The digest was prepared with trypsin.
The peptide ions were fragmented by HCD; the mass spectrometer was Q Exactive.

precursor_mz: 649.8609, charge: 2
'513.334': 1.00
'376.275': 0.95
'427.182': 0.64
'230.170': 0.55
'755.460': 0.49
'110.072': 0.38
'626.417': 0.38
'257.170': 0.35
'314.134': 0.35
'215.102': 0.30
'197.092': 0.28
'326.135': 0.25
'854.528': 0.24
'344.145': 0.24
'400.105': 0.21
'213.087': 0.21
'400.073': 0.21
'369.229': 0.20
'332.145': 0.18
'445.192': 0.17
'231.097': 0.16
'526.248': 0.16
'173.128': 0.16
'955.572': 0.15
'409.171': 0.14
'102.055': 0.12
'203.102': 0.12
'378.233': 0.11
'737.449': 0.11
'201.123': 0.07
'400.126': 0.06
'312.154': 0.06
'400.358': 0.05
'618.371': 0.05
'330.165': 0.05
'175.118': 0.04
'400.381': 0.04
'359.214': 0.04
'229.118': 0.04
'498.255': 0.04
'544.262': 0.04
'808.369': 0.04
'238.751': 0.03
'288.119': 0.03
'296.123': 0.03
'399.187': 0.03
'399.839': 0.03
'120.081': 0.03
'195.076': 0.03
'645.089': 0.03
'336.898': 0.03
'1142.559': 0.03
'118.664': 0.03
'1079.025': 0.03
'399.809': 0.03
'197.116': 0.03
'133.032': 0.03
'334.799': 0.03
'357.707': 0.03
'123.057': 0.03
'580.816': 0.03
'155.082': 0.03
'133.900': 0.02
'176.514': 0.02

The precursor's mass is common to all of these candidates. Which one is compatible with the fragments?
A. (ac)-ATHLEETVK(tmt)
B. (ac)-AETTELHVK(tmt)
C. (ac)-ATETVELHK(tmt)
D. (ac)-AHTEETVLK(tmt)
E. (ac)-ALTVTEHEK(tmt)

Best fit: C
Tally of matched b and y ions: 2 for A, 5 for B, 11 for C, 1 for D and 1 for E.

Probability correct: 99%
Interpreted peaks: immonium E = 102.06, immonium H = 110.07, int TV-CO = 173.13, b2-H2O = 197.09, int TV = 201.12, int TE-CO = 203.10, int TE-H2O = 213.09, b2 = 215.10, int VE = 229.12, intact tag = 230.17, int TE = 231.10, int ETV-H2O = 312.15, int TET-H2O = 314.13, b3-H2O = 326.14, int ETV = 330.17, int TET = 332.15, b3 = 344.15, y4-H2O^2 = 369.23, y1 = 376.28, y4^2 = 378.23, b4-H2O = 427.18, b4 = 445.19, y2 = 513.33, b5-H2O = 526.25, b5 = 544.26, y3 = 626.42, y4-H2O = 737.45, y4 = 755.46, y5 = 854.53, y6 = 955.57